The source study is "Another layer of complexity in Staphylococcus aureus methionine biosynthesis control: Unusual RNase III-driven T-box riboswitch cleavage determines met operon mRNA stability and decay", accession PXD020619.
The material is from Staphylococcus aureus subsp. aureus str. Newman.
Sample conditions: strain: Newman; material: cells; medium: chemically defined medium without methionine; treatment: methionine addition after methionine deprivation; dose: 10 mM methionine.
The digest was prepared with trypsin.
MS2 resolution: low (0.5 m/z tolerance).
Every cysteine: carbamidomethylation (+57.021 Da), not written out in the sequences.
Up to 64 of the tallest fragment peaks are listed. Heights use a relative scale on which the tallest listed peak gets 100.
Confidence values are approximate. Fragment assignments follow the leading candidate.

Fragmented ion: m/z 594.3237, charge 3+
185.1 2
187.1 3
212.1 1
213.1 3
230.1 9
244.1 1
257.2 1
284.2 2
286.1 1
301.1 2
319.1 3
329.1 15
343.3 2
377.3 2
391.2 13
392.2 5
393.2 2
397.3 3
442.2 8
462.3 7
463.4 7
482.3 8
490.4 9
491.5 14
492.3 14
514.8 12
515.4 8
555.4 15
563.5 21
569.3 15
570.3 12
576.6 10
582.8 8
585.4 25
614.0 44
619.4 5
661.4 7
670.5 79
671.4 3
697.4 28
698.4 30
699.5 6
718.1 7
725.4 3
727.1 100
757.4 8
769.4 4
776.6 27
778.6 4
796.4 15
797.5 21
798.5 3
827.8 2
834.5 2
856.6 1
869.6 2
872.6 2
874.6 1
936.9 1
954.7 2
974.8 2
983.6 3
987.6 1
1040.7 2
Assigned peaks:
377.3 → y3 +TTR
778.6 → y8
514.8 → y10++ +HI
563.5 → y11++ +P
614.0 → y12++ +T
670.5 → y13++ +I
727.1 → y14++ +L
776.6 → y15++ +V
230.1 → b2 +DN
329.1 → b3 +V
442.2 → b4 +L
555.4 → b5 +I
661.4 → y13-H2O++
718.1 → y14-H2O++
213.1 → b2-NH3
725.4 → a7
Candidates, best first:
1. DNVLITPHIGSASVTTR [0.99]
Monoisotopic mass: 1779.9479 Da
Matched intensity: 53%
Source protein: D-isomer specific 2-hydroxyacid dehydrogenase (NWMN_0801, A0A0H3KBQ5)
Position in protein: 278-294
Residues the ladder does not order: D1-N2, H8-I9, G10-V14, T15-R17